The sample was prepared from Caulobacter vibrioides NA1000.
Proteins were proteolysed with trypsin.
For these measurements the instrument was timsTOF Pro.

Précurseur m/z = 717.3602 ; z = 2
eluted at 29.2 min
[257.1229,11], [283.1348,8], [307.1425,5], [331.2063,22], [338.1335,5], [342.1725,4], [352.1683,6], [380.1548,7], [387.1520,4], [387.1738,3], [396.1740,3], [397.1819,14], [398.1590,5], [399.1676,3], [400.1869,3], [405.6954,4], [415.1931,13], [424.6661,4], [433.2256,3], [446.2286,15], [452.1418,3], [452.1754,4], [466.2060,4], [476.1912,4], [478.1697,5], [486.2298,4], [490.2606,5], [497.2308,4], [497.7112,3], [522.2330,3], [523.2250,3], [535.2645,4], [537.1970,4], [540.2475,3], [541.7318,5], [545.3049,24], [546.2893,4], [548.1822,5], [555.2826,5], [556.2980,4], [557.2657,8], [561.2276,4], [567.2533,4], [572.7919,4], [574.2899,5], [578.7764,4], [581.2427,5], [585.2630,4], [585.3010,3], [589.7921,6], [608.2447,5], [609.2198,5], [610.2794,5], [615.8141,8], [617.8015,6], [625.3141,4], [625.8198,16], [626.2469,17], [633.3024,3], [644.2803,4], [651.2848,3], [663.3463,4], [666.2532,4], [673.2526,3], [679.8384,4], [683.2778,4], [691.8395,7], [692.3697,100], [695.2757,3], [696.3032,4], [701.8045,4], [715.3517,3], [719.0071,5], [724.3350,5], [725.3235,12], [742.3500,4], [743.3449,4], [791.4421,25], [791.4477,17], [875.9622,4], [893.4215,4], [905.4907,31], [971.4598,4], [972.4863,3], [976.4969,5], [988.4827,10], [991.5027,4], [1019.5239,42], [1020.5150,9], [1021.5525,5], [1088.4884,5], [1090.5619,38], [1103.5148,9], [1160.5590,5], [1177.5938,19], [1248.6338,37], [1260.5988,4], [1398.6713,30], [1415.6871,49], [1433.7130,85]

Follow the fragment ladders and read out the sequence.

For the precursor at m/z 717.3602 in charge state 2+, the neutral mass is 1432.706 Da.

Reading from the C-terminal end, the y series starts at water plus a proton (19.018):
y? 331.2063: +312.1885 = possibly R + R
y? 446.2286: +115.0223 = D
y? 545.3049: +99.0763 = V
y? 692.3697: +147.0648 = F
y? 791.4421: +99.0724 = V
y? 905.4907: +114.0486 = N
y? 1019.5239: +114.0332 = N
y? 1090.5619: +71.0380 = A
y? 1177.5938: +87.0319 = S
y? 1248.6338: +71.0400 = A
MH+ exceeds the last y ion by 185.08, corresponding to perhaps A + N, or G + Q (order unknown)

b ladder, read from the N-terminal end, beginning with a proton (1.007):
b? 257.1229: +256.1156 = possibly Q + Q
b? 415.1931: +158.0702 = perhaps A + S, or G + T (order unknown)
b? 742.3500: +327.1569 = residues left unassigned
b? 988.4827: +246.1327 = perhaps F + V (order unknown)
b? 1103.5148: +115.0321 = D
What is left from the last b ion to MH+ less water: 312.19 = possibly R + R

These steps get as far as {185.08}ASANNVFVD{312.1885}, leaving the gaps open.

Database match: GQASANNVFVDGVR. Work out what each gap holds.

185.08: GQ, 185.080 by calculation
312.1885: GVR, 312.191 by calculation
Calculated mass 1432.706 Da; observed 1432.706 Da.

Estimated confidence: 99%
Peak identities:
331.2063  y3
446.2286  y4
545.3049  y5
692.3697  y6
791.4421  y7
905.4907  y8
1019.5239  y9
1090.5619  y10
1177.5938  y11
1248.6338  y12
257.1229  b3
415.1931  b5
742.3500  b8
988.4827  b10
1103.5148  b11
1160.5590  y11-NH3
615.8141  y12-H2O^2
679.8384  y13-H2O^2
397.1819  b5-H2O
626.2469  b7-NH3
724.3350  b8-H2O
725.3235  b8-NH3
971.4598  b10-NH3
1433.7130  precursor